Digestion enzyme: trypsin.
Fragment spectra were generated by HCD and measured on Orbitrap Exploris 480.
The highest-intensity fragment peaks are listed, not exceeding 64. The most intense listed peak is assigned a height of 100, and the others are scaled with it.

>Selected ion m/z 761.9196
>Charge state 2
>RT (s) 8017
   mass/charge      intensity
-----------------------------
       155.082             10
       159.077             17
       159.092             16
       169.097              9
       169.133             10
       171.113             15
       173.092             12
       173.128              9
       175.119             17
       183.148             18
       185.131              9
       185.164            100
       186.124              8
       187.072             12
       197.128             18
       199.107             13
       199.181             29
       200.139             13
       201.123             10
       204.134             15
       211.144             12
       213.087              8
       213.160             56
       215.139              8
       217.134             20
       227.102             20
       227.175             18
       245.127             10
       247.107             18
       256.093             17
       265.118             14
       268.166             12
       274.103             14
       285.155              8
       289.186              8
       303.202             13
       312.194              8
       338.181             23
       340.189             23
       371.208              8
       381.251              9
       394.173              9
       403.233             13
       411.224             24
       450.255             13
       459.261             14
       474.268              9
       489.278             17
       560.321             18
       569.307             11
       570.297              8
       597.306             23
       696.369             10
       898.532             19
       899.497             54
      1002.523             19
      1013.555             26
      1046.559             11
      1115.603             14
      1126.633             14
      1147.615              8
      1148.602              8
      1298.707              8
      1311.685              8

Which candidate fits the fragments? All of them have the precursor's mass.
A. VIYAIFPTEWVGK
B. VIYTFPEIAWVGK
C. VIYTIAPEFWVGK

The answer is B. Ion matches (b and y): 5 for A, 9 for B and 6 for C.

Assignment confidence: 0.99
Matched peaks:
mz,ion
159.092,W immonium
185.164,a2
186.124,y2-18
204.134,y2
213.160,b2
303.202,y3
340.189,PEI internal
371.208,IAW internal
411.224,PEIA internal
450.255,y8^2
459.261,b4-18
489.278,y4
560.321,y5
597.306,PEIAW internal
696.369,PEIAWV internal
899.497,y8
1046.559,y9
1147.615,y10